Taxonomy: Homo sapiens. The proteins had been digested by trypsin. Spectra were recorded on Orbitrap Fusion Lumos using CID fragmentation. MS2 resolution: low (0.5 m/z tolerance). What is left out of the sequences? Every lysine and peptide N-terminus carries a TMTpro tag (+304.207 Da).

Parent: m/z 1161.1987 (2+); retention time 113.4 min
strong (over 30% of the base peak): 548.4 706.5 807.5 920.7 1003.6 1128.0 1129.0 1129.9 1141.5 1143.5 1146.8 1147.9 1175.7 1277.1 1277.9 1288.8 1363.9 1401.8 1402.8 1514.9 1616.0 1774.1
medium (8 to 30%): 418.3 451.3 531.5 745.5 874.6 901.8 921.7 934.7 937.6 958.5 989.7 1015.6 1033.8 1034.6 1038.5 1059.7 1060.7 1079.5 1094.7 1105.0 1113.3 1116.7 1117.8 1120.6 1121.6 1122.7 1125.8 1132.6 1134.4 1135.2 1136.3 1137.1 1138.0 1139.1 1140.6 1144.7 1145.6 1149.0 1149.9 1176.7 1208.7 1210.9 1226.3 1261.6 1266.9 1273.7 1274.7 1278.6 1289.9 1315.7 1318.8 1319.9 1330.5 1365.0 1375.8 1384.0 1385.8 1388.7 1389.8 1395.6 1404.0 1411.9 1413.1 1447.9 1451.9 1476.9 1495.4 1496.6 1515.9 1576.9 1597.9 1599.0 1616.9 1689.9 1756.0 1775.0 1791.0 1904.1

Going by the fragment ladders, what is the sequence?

The precursor sits at m/z 1161.1987 with charge 2+, so the neutral mass is 2320.383 Da.

y series | from C-terminus | start H2O + H+ (19.018):
y1 451.3: +432.3 = K(+304.21)
y2 548.4: +97.1 = P
y4 706.5: +158.1 = a gap that fits A + S, or G + T (order open)
y5 807.5: +101.0 = T
y6 920.7: +113.2 = L/I
y7 1033.8: +113.1 = L/I
y8 1146.8: +113.0 = L/I
y10 1318.8: +172.0 = a gap that fits A + T, or D + G (order open)
y11 1447.9: +129.1 = E
y12 1576.9: +129.0 = E
y13 1689.9: +113.0 = L/I
y14 1791.0: +101.1 = T
y15 1904.1: +113.1 = L/I
Interval from the last y ion to the full peptide (MH+): 417.3 = L/I with the terminal +304.21

b ladder, read from the N-terminal end, beginning with a proton (1.007):
b1 418.3: +417.3 = L/I with the terminal +304.21
b2 531.5: +113.2 = L/I
b4 745.5: +214.0 = a gap that fits D + V, or L/I + T (order open)
b5 874.6: +129.1 = E
b6 1003.6: +129.0 = E
b7 1060.7: +57.1 = G
b8 1175.7: +115.0 = D
b9 1288.8: +113.1 = L/I
b10 1401.8: +113.0 = L/I
b11 1514.9: +113.1 = L/I
b12 1616.0: +101.1 = T
b14 1774.1: +158.1 = a gap that fits A + S, or G + T (order open)
Interval from the last b ion to the full peptide (MH+ less H2O): 529.3 = a gap that fits K(+304.21) + P (order open)

These singly charged ions give only part of the sequence: LLTLEEGDLLLT{158.1}PK. L = Leu or Ile.

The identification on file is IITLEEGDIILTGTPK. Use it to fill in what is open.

- GT: calculated 158.069, observed 158.1
Its calculated mass is 2320.375 Da, and the precursor gives 2320.383.

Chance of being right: 0.90
Peaks accounted for: {"418.3": "b1", "451.3": "y1", "531.5": "b2", "548.4": "y2", "706.5": "y4", "745.5": "b4", "807.5": "y5", "874.6": "b5", "920.7": "y6", "921.7": "y6 13C", "1003.6": "b6", "1033.8": "y7", "1034.6": "y7 13C", "1060.7": "b7", "1146.8": "y8", "1147.9": "y8 13C", "1175.7": "b8", "1176.7": "b8 13C", "1288.8": "b9", "1289.9": "b9 13C", "1318.8": "y10", "1319.9": "y10 13C", "1401.8": "b10", "1402.8": "b10 13C", "1447.9": "y11", "1514.9": "b11", "1515.9": "b11 13C", "1576.9": "y12", "1597.9": "b12-H2O", "1599.0": "b12-H2O 13C", "1616.0": "b12", "1616.9": "b12 13C", "1689.9": "y13", "1756.0": "b14-H2O", "1774.1": "b14", "1775.0": "b14 13C", "1791.0": "y14", "1904.1": "y15"}